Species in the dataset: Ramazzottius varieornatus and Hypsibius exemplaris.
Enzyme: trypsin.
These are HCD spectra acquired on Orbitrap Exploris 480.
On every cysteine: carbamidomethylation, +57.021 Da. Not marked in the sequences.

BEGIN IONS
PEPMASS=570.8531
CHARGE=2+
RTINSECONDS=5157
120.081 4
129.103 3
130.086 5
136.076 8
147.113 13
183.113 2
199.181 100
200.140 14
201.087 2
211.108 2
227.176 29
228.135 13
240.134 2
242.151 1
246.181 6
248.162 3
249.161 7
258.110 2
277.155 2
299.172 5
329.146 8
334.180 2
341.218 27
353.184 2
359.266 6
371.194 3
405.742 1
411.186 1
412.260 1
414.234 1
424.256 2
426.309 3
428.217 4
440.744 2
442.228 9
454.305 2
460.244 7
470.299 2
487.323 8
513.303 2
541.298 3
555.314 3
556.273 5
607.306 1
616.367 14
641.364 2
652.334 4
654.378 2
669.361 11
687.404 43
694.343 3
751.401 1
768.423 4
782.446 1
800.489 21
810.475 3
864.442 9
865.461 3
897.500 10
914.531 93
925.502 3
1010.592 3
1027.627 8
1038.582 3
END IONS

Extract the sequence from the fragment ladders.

Precursor m/z 570.8531, charge 2+, neutral mass 1139.692 Da.

y series, read from the C-terminus, starting from water plus a proton (19.018):
y1 147.113: +128.095 = K
y2 246.181: +99.068 = V
y3 359.266: +113.085 = L/I
y4 487.323: +128.057 = Q
y5 616.367: +129.044 = E
y6 687.404: +71.037 = A
y7 800.489: +113.085 = L/I
y8 914.531: +114.042 = N
Step from the final y ion to the whole peptide (MH+): 226.17 = possibly L/I + L/I

Take a proton (1.007) as the start and read the b series from the N-terminus:
b2 227.176: +226.169 = possibly L/I + L/I
b3 341.218: +114.042 = N
b4 454.305: +113.087 = L/I
b6 654.378: +200.073 = a gap that could be A + E
b7 782.446: +128.068 = Q
Last b -> MH+ - H2O (whole peptide): 340.24 = a stretch that the mass alone does not identify

From these steps alone: (226.169 Da)NLAEQLVK. Each L may be isoleucine.

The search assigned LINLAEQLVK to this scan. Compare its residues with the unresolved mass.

LI accounts for the 226.169 gap (calc. 226.168).
The whole peptide comes to 1139.691 Da, against 1139.692 measured.

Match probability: 99%
Annotated peaks: 129.10 [y1-H2O], 130.09 [y1-NH3], 147.11 [y1], 199.18 [a2], 200.14 [IN-CO internal], 201.09 [AE internal], 227.18 [b2], 228.14 [IN internal], 242.15 [QL internal], 246.18 [y2], 258.11 [EQ internal], 299.17 [NLA internal], 329.15 [AEQ internal], 341.22 [b3], 353.18 [EQL-H2O internal], 359.27 [y3], 371.19 [EQL internal], 426.31 [a4], 428.22 [NLAE internal], 442.23 [LAEQ internal], 454.31 [b4], 470.30 [y4-NH3], 487.32 [y4], 616.37 [y5], 654.38 [b6], 687.40 [y6], 782.45 [b7], 800.49 [y7], 897.50 [y8-NH3], 914.53 [y8], 1010.59 [y9-NH3]